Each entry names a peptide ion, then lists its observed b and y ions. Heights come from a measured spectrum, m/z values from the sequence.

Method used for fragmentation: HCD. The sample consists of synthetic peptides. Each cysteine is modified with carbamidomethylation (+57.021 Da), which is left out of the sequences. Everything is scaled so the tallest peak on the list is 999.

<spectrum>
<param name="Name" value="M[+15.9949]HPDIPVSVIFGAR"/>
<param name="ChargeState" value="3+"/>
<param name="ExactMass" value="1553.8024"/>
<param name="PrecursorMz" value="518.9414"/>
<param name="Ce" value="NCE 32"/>
<mz>175.119 225.627 246.156 282.169 285.102 303.178 354.163 403.697 447.213 450.246 473.279 497.181 563.330 610.265 662.398 707.318 749.430 806.387 848.499 893.419 945.552 992.487</mz>
<rel>80 20 20 40 130 270 170 10 40 789 10 110 629 999 160 10 549 110 60 90 10 90</rel>
<assignment>"y(1)" "y(4)++" "y(2)" "y(5)++" "b(2)" "y(3)" "b(6)++" "b(7)++" "b(8)++" "y(4)" "y(9)++" "b(4)" "y(5)" "b(5)" "y(6)" "b(6)" "y(7)" "b(7)" "y(8)" "b(8)" "y(9)" "b(9)"</assignment>
</spectrum>

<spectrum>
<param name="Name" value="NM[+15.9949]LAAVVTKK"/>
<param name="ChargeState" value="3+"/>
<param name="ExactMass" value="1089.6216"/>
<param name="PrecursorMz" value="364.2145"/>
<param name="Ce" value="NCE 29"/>
<mz>147.113 188.631 238.166 262.086 275.208 287.700 358.737 375.170 376.255 415.279 446.207 475.324 517.244 574.392 616.312 645.429 716.466</mz>
<rel>270 60 170 400 360 70 340 280 999 70 370 909 220 270 20 230 220</rel>
<assignment>"y(1)" "y(3)++" "y(4)++" "b(2)" "y(2)" "y(5)++" "y(7)++" "b(3)" "y(3)" "y(8)++" "b(4)" "y(4)" "b(5)" "y(5)" "b(6)" "y(6)" "y(7)"</assignment>
</spectrum>

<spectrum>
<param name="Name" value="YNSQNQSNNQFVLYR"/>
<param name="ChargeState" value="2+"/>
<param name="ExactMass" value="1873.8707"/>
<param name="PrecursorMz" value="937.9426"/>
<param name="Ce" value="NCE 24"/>
<mz>175.119 278.114 338.182 365.146 451.266 493.204 550.335 607.247 691.844 697.403 735.306 755.873 799.390 822.338 825.462 856.411 936.381 939.505 1050.424 1053.548 1140.580 1178.482 1268.638 1325.551 1382.681 1424.619 1510.740 1537.703 1597.772 1700.766</mz>
<rel>310 200 500 90 999 90 350 130 50 310 120 100 310 30 150 60 30 200 30 260 679 50 280 50 400 110 40 50 100 30</rel>
<assignment>"y(1)" "b(2)" "y(2)" "b(3)" "y(3)" "b(4)" "y(4)" "b(5)" "y(11)++" "y(5)" "b(6)" "y(12)++" "y(13)++" "b(7)" "y(6)" "y(14)++" "b(8)" "y(7)" "b(9)" "y(8)" "y(9)" "b(10)" "y(10)" "b(11)" "y(11)" "b(12)" "y(12)" "b(13)" "y(13)" "b(14)"</assignment>
</spectrum>

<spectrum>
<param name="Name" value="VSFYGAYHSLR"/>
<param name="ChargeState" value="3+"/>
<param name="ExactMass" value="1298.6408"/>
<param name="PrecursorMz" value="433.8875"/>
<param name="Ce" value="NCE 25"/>
<mz>175.119 187.108 256.651 288.203 334.176 338.182 373.701 375.235 402.212 483.743 512.294 557.277 600.793 675.357 746.394 803.416 966.479</mz>
<rel>50 260 50 30 10 60 70 150 519 999 230 729 929 210 100 549 220</rel>
<assignment>"y(1)" "b(2)" "y(4)++" "y(2)" "b(3)" "y(5)++" "y(6)++" "y(3)" "y(7)++" "y(8)++" "y(4)" "y(9)++" "y(10)++" "y(5)" "y(6)" "y(7)" "y(8)"</assignment>
</spectrum>

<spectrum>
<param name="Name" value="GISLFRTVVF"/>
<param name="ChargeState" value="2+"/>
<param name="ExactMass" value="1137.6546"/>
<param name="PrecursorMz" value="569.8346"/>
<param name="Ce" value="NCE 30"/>
<mz>166.086 171.113 258.145 265.155 437.761 621.372 674.398 768.440 775.446 874.515 881.524 968.556 973.583</mz>
<rel>639 290 170 350 30 110 80 480 150 639 220 999 430</rel>
<assignment>"y(1)" "b(2)" "b(3)" "y(2)" "b(8)++" "y(5)" "b(6)" "y(6)" "b(7)" "b(8)" "y(7)" "y(8)" "b(9)"</assignment>
</spectrum>

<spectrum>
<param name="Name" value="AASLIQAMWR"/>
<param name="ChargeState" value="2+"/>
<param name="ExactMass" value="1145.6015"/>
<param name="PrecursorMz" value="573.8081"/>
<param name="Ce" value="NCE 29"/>
<mz>143.081 175.119 230.114 343.198 361.198 456.282 492.239 563.276 691.334 804.419 917.503 1004.535</mz>
<rel>155 70 267 225 141 70 141 450 999 703 70 225</rel>
<assignment>"b(2)" "y(1)" "b(3)" "b(4)" "y(2)" "b(5)" "y(3)" "y(4)" "y(5)" "y(6)" "y(7)" "y(8)"</assignment>
</spectrum>

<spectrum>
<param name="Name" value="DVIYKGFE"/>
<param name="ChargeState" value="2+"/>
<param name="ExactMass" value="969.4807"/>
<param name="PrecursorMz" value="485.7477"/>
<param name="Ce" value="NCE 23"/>
<mz>148.060 215.103 328.187 378.700 428.234 480.245 643.309 756.393 823.435</mz>
<rel>80 659 110 300 20 110 549 999 30</rel>
<assignment>"y(1)" "b(2)" "b(3)" "y(6)++" "y(7)++" "y(4)" "y(5)" "y(6)" "b(7)"</assignment>
</spectrum>

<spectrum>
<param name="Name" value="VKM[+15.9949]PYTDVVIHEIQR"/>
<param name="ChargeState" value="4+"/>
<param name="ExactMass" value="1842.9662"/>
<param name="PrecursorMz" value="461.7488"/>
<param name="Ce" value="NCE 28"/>
<mz>175.119 228.171 303.178 341.685 368.689 375.206 398.227 403.891 416.262 426.202 447.761 472.259 490.596 497.296 514.606 525.270 539.608 545.304 554.809 582.307 605.333 635.322 682.363 686.865 735.391 795.447 851.397 894.516 950.465</mz>
<rel>143 119 119 476 71 95 452 48 143 95 666 95 71 547 48 48 71 428 809 428 999 143 714 71 214 357 95 143 24</rel>
<assignment>"y(1)" "b(2)" "y(2)" "y(5)++" "b(6)++" "b(3)" "y(6)++" "y(10)+++" "y(3)" "b(7)++" "y(7)++" "b(4)" "y(12)+++" "y(8)++" "b(13)+++" "b(9)++" "y(13)+++" "y(4)" "y(9)++" "y(14)+++" "y(10)++" "b(5)" "y(5)" "y(11)++" "y(12)++" "y(6)" "b(7)" "y(7)" "b(8)"</assignment>
</spectrum>

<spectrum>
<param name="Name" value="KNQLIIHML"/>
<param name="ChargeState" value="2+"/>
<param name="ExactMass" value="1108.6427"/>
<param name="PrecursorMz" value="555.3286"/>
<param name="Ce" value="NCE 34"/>
<mz>132.102 243.145 263.142 371.204 400.201 424.261 484.288 489.781 513.285 597.372 626.369 710.456 739.453 847.515 867.512 981.555</mz>
<rel>218 115 367 92 758 999 115 115 241 287 126 735 92 230 46 138</rel>
<assignment>"y(1)" "b(2)" "y(2)" "b(3)" "y(3)" "b(7)++" "b(4)" "b(8)++" "y(4)" "b(5)" "y(5)" "b(6)" "y(6)" "b(7)" "y(7)" "y(8)"</assignment>
</spectrum>

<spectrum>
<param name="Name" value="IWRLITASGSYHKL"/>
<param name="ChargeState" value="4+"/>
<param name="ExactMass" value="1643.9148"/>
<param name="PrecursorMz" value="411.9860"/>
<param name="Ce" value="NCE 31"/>
<mz>132.102 228.640 260.197 280.663 285.182 300.171 324.179 352.690 392.247 396.206 397.256 431.725 449.258 456.272 482.248 505.281 511.284 560.319 569.356 647.351 682.440 704.373 791.405 862.442 963.489</mz>
<rel>290 80 370 90 90 50 130 320 30 669 460 240 90 659 140 150 460 230 879 250 120 609 999 260 100</rel>
<assignment>"y(1)" "b(3)++" "y(2)" "y(4)++" "b(4)++" "b(2)" "y(5)++" "y(6)++" "b(6)++" "y(7)++" "y(3)" "y(8)++" "y(12)+++" "b(3)" "y(9)++" "b(13)+++" "y(13)+++" "y(4)" "b(4)" "y(5)" "b(5)" "y(6)" "y(7)" "y(8)" "y(9)"</assignment>
</spectrum>

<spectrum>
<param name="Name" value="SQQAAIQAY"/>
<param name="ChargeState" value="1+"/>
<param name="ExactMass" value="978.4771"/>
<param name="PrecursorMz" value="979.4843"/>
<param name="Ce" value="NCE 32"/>
<mz>182.081 216.098 344.156 381.177 415.194 486.231 494.261 599.315 727.373 798.410</mz>
<rel>120 529 709 110 829 999 80 210 40 40</rel>
<assignment>"y(1)" "b(2)" "b(3)" "y(3)" "b(4)" "b(5)" "y(4)" "b(6)" "b(7)" "b(8)"</assignment>
</spectrum>

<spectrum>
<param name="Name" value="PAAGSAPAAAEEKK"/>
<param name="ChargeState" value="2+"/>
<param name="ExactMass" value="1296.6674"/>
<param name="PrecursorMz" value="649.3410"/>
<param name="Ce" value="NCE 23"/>
<mz>147.113 169.097 240.134 275.208 297.156 384.188 404.250 422.232 455.225 529.777 533.293 565.296 600.815 604.330 623.315 675.367 694.352 746.404 765.389 843.457 894.432 914.494 1001.526 1023.474 1058.548 1129.585 1151.569 1200.622</mz>
<rel>100 410 340 120 260 180 70 30 380 30 50 480 230 70 30 60 40 30 30 999 50 240 180 130 320 430 60 100</rel>
<assignment>"y(1)" "b(2)" "b(3)" "y(2)" "b(4)" "b(5)" "y(3)" "y(8)++" "b(6)" "y(11)++" "y(4)" "y(12)++" "y(13)++" "y(5)" "b(8)" "y(6)" "b(9)" "y(7)" "b(10)" "y(8)" "b(11)" "y(9)" "y(10)" "b(12)" "y(11)" "y(12)" "b(13)" "y(13)"</assignment>
</spectrum>

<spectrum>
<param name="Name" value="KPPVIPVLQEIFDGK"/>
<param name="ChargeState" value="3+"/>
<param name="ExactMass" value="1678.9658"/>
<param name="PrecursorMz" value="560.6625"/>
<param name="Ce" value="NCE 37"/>
<mz>147.113 204.134 226.155 268.184 316.710 319.161 323.208 422.276 466.230 535.360 579.314 632.413 708.356 731.481 836.415 844.565 949.499 972.624 1048.567 1101.667 1145.620</mz>
<rel>70 500 70 10 220 320 20 240 490 999 280 40 320 699 170 140 140 20 20 30 20</rel>
<assignment>"y(1)" "y(2)" "b(2)" "b(5)++" "b(6)++" "y(3)" "b(3)" "b(4)" "y(4)" "b(5)" "y(5)" "b(6)" "y(6)" "b(7)" "y(7)" "b(8)" "y(8)" "b(9)" "y(9)" "b(10)" "y(10)"</assignment>
</spectrum>

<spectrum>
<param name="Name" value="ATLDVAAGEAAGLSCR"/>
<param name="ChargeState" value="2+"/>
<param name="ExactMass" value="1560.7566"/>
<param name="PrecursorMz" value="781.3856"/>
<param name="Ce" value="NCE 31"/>
<mz>173.092 175.119 286.176 335.150 401.203 422.182 500.271 535.266 571.309 592.287 663.324 734.361 828.410 863.404 920.425 991.463 1062.500 1161.568 1276.595 1389.679</mz>
<rel>170 120 20 50 340 120 80 70 40 240 200 350 10 150 869 749 999 200 190 30</rel>
<assignment>"b(2)" "y(1)" "b(3)" "y(2)" "b(4)" "y(3)" "b(5)" "y(4)" "b(6)" "y(5)" "y(6)" "y(7)" "b(9)" "y(8)" "y(9)" "y(10)" "y(11)" "y(12)" "y(13)" "y(14)"</assignment>
</spectrum>